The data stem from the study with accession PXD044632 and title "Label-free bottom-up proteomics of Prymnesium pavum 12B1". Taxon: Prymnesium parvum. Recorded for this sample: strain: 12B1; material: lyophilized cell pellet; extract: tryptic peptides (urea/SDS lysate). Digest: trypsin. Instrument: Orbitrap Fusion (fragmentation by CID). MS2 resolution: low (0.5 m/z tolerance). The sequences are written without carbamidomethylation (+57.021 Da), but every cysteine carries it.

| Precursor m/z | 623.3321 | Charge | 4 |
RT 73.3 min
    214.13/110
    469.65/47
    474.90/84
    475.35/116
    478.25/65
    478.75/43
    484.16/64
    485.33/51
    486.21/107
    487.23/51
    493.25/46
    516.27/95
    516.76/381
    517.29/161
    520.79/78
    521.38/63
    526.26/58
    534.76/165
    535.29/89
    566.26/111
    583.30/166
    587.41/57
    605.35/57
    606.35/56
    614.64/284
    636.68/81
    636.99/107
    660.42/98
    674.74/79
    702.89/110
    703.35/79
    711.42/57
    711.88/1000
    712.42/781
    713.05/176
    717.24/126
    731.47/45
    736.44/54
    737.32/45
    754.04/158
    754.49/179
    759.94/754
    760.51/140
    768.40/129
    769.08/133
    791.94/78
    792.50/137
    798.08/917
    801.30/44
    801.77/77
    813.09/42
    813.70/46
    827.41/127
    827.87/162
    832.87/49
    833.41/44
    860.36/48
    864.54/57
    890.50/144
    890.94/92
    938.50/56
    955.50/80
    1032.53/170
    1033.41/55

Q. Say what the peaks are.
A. 660.42: y6 | 731.47: y7 +A | 860.36: y8 +E | 711.88: y13(2+) | 768.40: y14(2+) +L | 832.87: y15(2+) +E | 890.50: y16(2+) +D | 636.99: y17(3+) +K | 717.24: y19(3+) +QI | 759.94: y20(3+) +Q | 798.08: y21(3+) +N | 214.13: b2 +VN | 583.30: b5 +QQI | 711.42: b6 +K | 955.50: b8 +DE | 478.25: b8(2+) | 534.76: b9(2+) +L | 702.89: y13-18(2+) | 566.26: b5-17 | 938.50: b8-17

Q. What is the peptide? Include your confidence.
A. VNQQIKDELPVHTQEASLELAK
Confidence: 0.99

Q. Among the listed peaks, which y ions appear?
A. y6, y7, y8, y13, y14, y15, y16, y17, y19, y20 and y21.

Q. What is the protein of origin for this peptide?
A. Alanine--tRNA ligase (AB1Y20_018732, A0AB34JSZ8), residues 764 to 785.

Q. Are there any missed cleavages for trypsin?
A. Yes, 1: after K6.